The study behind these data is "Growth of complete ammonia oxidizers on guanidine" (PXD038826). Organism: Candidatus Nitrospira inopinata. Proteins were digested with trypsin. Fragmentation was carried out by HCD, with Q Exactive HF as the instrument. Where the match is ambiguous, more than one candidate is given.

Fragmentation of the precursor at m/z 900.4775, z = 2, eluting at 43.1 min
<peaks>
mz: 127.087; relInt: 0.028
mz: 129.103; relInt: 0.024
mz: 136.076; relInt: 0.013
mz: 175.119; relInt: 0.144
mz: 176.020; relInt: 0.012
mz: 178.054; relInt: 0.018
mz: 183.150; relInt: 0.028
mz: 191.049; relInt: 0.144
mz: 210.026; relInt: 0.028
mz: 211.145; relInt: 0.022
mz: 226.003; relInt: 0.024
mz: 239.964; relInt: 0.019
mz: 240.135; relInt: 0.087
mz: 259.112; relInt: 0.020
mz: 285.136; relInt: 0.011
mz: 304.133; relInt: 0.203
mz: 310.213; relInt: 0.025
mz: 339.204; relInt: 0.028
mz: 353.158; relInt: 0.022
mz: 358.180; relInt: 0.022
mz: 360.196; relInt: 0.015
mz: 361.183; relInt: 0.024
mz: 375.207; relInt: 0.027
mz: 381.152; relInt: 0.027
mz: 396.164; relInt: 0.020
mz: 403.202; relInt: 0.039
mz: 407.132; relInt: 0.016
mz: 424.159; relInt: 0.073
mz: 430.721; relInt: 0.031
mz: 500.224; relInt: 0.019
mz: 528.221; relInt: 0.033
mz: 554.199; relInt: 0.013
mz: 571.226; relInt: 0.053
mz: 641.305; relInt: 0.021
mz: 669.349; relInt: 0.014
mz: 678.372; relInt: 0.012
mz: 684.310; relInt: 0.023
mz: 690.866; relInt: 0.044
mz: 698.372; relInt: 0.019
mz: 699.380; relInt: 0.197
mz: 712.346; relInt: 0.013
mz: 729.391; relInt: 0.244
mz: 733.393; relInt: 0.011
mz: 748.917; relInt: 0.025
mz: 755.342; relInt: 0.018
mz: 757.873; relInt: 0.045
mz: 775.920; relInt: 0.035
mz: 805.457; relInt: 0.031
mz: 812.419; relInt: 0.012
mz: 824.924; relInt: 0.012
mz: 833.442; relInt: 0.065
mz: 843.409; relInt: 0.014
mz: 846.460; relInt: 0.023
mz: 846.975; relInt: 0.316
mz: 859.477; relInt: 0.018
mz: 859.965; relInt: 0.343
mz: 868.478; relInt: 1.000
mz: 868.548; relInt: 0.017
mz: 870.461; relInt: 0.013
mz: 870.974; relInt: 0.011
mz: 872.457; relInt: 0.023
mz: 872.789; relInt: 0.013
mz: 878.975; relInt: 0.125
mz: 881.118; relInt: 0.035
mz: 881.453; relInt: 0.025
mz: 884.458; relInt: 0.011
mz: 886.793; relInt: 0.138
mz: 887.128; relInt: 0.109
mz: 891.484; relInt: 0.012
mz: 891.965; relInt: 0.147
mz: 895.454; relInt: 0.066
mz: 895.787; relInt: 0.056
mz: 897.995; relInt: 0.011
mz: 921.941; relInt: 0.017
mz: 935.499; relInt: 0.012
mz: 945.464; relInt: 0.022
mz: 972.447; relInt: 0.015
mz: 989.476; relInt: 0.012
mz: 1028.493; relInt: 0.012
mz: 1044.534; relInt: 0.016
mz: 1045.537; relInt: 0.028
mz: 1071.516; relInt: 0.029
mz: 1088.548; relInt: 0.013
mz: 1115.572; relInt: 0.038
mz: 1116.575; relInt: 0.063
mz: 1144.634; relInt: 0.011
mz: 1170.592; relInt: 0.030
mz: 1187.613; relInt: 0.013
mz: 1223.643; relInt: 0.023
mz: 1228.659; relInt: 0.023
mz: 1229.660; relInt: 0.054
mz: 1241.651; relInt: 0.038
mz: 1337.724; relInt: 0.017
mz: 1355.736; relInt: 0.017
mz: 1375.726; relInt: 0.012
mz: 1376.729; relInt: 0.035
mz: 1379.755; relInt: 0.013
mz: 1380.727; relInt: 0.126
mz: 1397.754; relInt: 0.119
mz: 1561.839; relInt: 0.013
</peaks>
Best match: [Carbamyl]-M[Oxidation]LVPIVVEQTNRGER (probable)
Modifications: carbamylation on the N-terminus and oxidation on M1
Formula: C75H130N24O25S
Calculated monoisotopic mass: 1798.9360 Da
Share of listed intensity explained: 47%
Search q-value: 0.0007
Precursor neutral mass: 1798.940 Da
Marked peaks: 175.119 (y1); 191.049 (b1); 240.135 (b2-CH4SO); 304.133 (b2); 310.213 (int(LVP)); 339.204 (b3-CH4SO); 361.183 (y3); 375.207 (a3); 403.202 (b3); 430.721 (y7++); 690.866 (y12-NH3++); 699.380 (y12++); 748.917 (y13++); 805.457 (y14++); 843.409 (y7-NH3); 868.478 (parent-CH4SO++); 891.965 (parent-NH3++); 972.447 (y8-NH3); 989.476 (y8); 1071.516 (y9-NH3); 1088.548 (y9); 1170.592 (y10-NH3); 1187.613 (y10); 1379.755 (y12-H2O); 1380.727 (y12-NH3); 1397.754 (y12); 1561.839 (b14-CH4SO)